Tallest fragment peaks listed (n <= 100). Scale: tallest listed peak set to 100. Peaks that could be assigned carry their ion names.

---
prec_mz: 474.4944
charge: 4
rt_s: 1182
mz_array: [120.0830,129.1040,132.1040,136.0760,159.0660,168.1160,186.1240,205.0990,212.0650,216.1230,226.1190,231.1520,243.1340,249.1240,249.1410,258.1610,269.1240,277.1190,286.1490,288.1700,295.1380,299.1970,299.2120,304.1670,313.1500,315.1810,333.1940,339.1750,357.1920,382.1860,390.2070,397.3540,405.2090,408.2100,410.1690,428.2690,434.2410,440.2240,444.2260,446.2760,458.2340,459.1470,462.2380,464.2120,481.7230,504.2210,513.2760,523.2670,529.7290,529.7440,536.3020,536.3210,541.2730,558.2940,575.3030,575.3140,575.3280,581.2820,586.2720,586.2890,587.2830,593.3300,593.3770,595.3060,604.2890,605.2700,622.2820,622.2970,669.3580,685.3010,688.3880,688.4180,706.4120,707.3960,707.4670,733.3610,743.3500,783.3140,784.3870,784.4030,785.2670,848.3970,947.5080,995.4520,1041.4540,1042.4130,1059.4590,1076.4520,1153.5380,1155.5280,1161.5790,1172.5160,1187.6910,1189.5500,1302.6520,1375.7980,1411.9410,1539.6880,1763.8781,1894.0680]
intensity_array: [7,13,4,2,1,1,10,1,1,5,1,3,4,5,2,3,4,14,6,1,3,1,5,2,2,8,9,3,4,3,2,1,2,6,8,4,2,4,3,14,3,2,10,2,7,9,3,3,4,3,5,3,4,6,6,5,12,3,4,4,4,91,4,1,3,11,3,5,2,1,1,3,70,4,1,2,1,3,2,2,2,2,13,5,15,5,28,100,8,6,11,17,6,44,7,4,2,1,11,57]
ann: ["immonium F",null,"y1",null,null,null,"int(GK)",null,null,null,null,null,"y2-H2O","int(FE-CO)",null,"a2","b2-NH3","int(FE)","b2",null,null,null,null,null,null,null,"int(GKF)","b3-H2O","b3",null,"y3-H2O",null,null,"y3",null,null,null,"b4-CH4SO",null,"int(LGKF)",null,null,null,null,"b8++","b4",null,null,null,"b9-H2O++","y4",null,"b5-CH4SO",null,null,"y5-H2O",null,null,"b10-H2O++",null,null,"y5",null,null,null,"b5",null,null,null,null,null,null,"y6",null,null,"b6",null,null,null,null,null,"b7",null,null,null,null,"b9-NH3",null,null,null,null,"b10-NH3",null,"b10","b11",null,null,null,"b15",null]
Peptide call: ERAM(ox)TKDNNLLGKFEL (confidence 99%)
Mods: oxidation on M4 | Formula: C81H135N23O27S | Calculated monoisotopic mass: 1893.9618 Da | Precursor mass error: -7.0 ppm | Backbone bonds with an ion: 12 of 15 | Protein match: Heat shock cognate 71 kDa protein (HSPA8, P11142) | Species: Homo sapiens | Neutral mass: 1893.948 Da | Residues whose order the peaks leave open: E1-R2, N9-L10, F14-E15

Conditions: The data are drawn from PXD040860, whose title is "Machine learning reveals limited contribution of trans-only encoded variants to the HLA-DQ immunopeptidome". Sample source (organism): Homo sapiens. The sample: run type: fraction series; strain: IHW09090; material: HLA-homozygous B lymphoblastoid cells; medium: RPMI with 15% fetal bovine serum and sodium pyruvate; extract: HLA-DQ-bound peptides (SPVL3 antibody affinity eluate); fraction: RP-HPLC fraction 23. Undigested sample; no protease applied. Data acquired on TripleTOF 5600.